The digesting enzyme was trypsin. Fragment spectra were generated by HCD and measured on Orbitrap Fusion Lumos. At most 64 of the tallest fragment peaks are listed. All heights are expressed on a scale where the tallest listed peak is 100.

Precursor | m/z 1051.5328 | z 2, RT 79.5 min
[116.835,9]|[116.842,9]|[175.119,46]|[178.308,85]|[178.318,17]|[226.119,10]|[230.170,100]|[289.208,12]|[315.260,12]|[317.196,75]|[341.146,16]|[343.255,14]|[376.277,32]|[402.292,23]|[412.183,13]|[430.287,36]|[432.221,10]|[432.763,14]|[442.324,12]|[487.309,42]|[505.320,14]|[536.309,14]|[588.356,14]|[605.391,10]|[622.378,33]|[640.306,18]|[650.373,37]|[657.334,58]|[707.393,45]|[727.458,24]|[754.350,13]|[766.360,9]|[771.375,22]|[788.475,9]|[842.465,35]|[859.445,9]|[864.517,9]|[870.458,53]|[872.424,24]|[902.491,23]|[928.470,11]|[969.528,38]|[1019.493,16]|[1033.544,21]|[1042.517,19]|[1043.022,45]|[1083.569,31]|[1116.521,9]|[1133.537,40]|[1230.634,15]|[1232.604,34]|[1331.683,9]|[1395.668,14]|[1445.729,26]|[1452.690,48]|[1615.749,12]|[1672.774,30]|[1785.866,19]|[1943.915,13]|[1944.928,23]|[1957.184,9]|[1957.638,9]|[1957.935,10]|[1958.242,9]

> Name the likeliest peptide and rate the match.
[+229.1629]-SLGYGYVNFTNPQDAAR
Estimated confidence: 99%

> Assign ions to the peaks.
y1 175.12
y4 432.22
y6 657.33
y7 771.38
y8 872.42
y9 1019.49
y10 1133.54
y11 1232.60
y12 1395.67
y13 1452.69
y14 1615.75
y15 1672.77
b2 430.29
b3 487.31
b4 650.37
b5 707.39
b6 870.46
b7 969.53
b8 1083.57
b9 1230.63
b10 1331.68
b11 1445.73
b14 1785.87
y6-NH3 640.31
y7-NH3 754.35
a1 289.21
a2 402.29
a4 622.38
a6 842.47
precursor-H2O++ 1042.52
precursor-NH3++ 1043.02
internal PQ 226.12
internal PQD 341.15
internal PQDA 412.18
intact tag 230.17

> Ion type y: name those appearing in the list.
y1, y4, y6, y7, y8, y9, y10, y11, y12, y13, y14 and y15.